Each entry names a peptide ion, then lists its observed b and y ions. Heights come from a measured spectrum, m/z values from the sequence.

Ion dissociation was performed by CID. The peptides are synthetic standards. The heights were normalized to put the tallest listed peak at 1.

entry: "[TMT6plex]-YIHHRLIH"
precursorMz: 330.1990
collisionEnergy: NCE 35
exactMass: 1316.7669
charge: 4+
mz_array: [156.077,225.806,260.817,269.161,269.677,271.493,309.187,312.850,322.192,338.206,350.545,382.245,388.240,390.721,393.234,406.736,463.278,468.772,506.318,525.314,538.346,643.377,675.405]
intensity_array: [0.380,0.070,0.040,0.030,0.190,0.550,0.120,0.400,0.350,1.000,0.130,0.070,0.170,0.040,0.470,0.860,0.060,0.030,0.650,0.050,0.100,0.030,0.040]
ann: ["y(1)","y(5)+++","b(4)+++","y(2)","y(4)++","y(6)+++","y(7)+++","b(5)+++","b(3)++","y(5)++","b(6)+++","y(3)","b(7)+++","b(4)++","b(1)","y(6)++","y(7)++","b(5)++","b(2)","b(6)++","y(4)","b(3)","y(5)"]

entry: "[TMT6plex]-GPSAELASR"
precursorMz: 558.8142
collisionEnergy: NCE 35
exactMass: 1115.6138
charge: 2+
mz_array: [175.119,262.151,287.192,288.161,333.188,367.196,384.244,415.722,446.272,471.276,542.314,575.315,646.352,671.356,733.384,784.440,830.437,855.477,942.509]
intensity_array: [0.100,0.030,0.140,0.030,0.020,0.010,0.020,0.020,0.670,0.060,0.200,0.050,0.050,1.000,0.040,0.350,0.310,0.410,0.250]
ann: ["y(1)","y(2)","b(1)","y(5)++","y(3)","y(7)++","b(2)","y(8)++","y(4)","b(3)","b(4)","y(5)","y(6)","b(5)","y(7)","b(6)","y(8)","b(7)","b(8)"]

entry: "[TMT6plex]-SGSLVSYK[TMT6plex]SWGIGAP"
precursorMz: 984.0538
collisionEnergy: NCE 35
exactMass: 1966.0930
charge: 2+
mz_array: [374.224,461.256,574.340,600.314,640.884,673.408,684.400,760.440,777.440,797.446,805.951,825.956,862.493,891.004,923.504,926.522,1044.604,1207.667,1280.761,1294.699,1367.793,1393.768]
intensity_array: [0.020,0.020,0.020,0.190,0.030,0.070,0.040,0.030,0.090,0.020,0.200,0.050,0.230,0.320,0.030,1.000,0.030,0.010,0.020,0.050,0.010,0.010]
ann: ["b(2)","b(3)","b(4)","y(6)","b(8)++","b(5)","b(9)++","b(6)","b(10)++","y(13)++","b(11)++","y(14)++","b(12)++","b(13)++","b(7)","b(14)++","y(8)","y(9)","b(8)","y(10)","b(9)","y(11)"]

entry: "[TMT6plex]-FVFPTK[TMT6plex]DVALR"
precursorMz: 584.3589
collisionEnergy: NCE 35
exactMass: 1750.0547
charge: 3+
mz_array: [175.119,229.658,288.203,359.240,377.239,458.309,465.800,476.307,516.324,564.851,573.336,623.375,638.385,647.384,687.919,696.918,720.428,732.437,788.979,1128.694]
intensity_array: [0.050,0.110,0.010,0.020,0.100,0.430,0.020,0.150,0.020,0.200,0.040,0.090,0.280,1.000,0.160,0.160,0.010,0.210,0.180,0.030]
ann: ["y(1)","y(4)++","y(2)","y(3)","b(1)","y(4)","y(6)++","b(2)","y(7)++","y(8)++","y(5)","b(3)","y(9)++","b(7)++","y(10)++","b(8)++","b(4)","b(9)++","b(10)++","y(8)"]

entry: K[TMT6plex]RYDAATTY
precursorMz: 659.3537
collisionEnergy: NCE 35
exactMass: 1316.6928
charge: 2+
mz_array: [283.129,384.177,396.732,432.250,455.214,467.769,480.725,514.366,518.293,526.251,568.817,641.278,792.457,863.494,934.531,1035.578]
intensity_array: [0.050,0.010,0.970,0.100,0.020,0.100,0.010,0.030,0.150,0.030,0.440,1.000,0.040,0.030,0.030,0.020]
ann: ["y(2)","y(3)","b(4)++","b(5)++","y(4)","b(6)++","y(8)++","b(2)","b(7)++","y(5)","b(8)++","y(6)","b(4)","b(5)","b(6)","b(7)"]

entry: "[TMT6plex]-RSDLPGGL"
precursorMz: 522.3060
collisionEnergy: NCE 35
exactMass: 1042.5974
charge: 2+
mz_array: [189.123,246.145,343.198,351.211,386.271,399.737,428.248,456.282,473.303,571.309,588.330,701.414,855.489,912.510]
intensity_array: [0.020,0.060,0.570,0.160,0.060,0.140,0.140,0.980,0.030,0.170,1.000,0.360,0.030,0.040]
ann: ["y(2)","y(3)","y(4)","b(4)++","b(1)","b(5)++","b(6)++","y(5)","b(2)","y(6)","b(3)","b(4)","b(6)","b(7)"]

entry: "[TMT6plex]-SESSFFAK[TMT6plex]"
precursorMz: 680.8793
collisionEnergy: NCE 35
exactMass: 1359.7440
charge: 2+
mz_array: [317.202,376.276,414.744,446.245,447.313,522.782,533.277,594.381,620.309,741.450,767.377,828.482,914.446,915.514,985.483,1044.556]
intensity_array: [0.140,0.350,0.010,0.400,0.400,0.030,0.200,0.430,1.000,0.250,0.310,0.270,0.380,0.680,0.280,0.200]
ann: ["b(1)","y(1)","y(5)++","b(2)","y(2)","y(7)++","b(3)","y(3)","b(4)","y(4)","b(5)","y(5)","b(6)","y(6)","b(7)","y(7)"]

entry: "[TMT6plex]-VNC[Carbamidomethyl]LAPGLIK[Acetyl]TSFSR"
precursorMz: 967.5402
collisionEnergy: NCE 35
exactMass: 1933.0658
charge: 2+
mz_array: [329.239,443.282,496.251,574.327,597.299,603.312,716.396,767.405,787.433,880.489,884.486,941.508,993.573,1050.594,1054.592,1147.647,1167.676,1218.684,1331.768,1337.781,1438.829,1491.799,1605.842,1759.961]
intensity_array: [0.080,0.070,0.020,0.010,0.050,0.240,0.390,0.090,0.610,0.080,0.020,0.040,0.030,0.050,0.100,1.000,0.100,0.370,0.110,0.060,0.020,0.070,0.220,0.030]
ann: ["b(1)","b(2)","y(4)","y(10)++","y(5)","b(3)","b(4)","y(6)","b(5)","y(7)","b(6)","b(7)","y(8)","y(9)","b(8)","y(10)","b(9)","y(11)","y(12)","b(10)","b(11)","y(13)","y(14)","b(14)"]

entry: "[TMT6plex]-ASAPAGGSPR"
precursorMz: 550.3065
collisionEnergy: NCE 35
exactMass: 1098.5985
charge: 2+
mz_array: [175.119,272.172,301.207,321.172,356.690,359.204,388.239,400.206,416.225,459.276,473.247,544.284,556.329,627.366,641.337,684.388,712.374,741.409,799.406,828.441,925.494]
intensity_array: [0.090,0.140,0.210,0.010,0.030,0.030,0.260,0.020,0.040,0.470,0.110,0.240,0.010,0.200,1.000,0.090,0.540,0.170,0.500,0.580,0.110]
ann: ["y(1)","y(2)","b(1)","y(7)++","y(8)++","y(3)","b(2)","y(9)++","y(4)","b(3)","y(5)","y(6)","b(4)","b(5)","y(7)","b(6)","y(8)","b(7)","y(9)","b(8)","b(9)"]

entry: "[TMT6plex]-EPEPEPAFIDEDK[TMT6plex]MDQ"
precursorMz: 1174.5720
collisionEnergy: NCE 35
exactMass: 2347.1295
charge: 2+
mz_array: [359.213,456.266,585.308,750.402,769.374,811.404,865.429,882.422,978.504,979.493,994.471,995.469,1044.024,1101.537,1109.498,1126.562,1222.582,1239.646,1354.673,1369.651,1440.688,1483.715,1537.741,1598.742,1763.836,1989.931]
intensity_array: [0.070,0.010,0.190,0.240,0.050,0.190,0.050,0.110,0.090,0.060,0.170,0.200,0.090,1.000,0.120,0.100,0.060,0.040,0.170,0.060,0.010,0.040,0.250,0.190,0.180,0.160]
ann: ["b(1)","b(2)","b(3)","y(4)","y(11)++","b(5)","y(5)","y(13)++","b(13)++","b(7)","y(6)","y(15)++","b(14)++","b(15)++","y(7)","b(8)","y(8)","b(9)","b(10)","y(9)","y(10)","b(11)","y(11)","b(12)","y(13)","y(15)"]